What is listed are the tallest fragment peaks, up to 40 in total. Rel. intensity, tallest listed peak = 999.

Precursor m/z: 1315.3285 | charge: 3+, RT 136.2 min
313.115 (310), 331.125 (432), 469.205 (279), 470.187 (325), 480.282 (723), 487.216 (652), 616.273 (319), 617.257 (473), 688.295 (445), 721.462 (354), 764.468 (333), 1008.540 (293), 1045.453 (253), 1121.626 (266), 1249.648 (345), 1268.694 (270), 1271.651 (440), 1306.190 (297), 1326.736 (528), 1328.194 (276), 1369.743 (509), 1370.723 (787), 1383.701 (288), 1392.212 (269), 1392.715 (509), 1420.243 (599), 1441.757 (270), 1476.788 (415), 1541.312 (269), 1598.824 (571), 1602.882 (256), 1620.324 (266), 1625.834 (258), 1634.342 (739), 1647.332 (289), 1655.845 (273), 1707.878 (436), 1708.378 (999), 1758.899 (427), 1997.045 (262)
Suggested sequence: unknown

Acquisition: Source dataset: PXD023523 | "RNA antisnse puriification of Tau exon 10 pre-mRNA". The sample was prepared from Homo sapiens. Conditions of this sample: strain: SH-SY5Y; material: cells; genotype: stably expressing Tau minigene; treatment: Tau minigene pre-mRNA probe pull-down; extract: RNA antisense purification after UV crosslinking. Enzyme used for proteolysis: trypsin. Acquired on Q Exactive HF with HCD.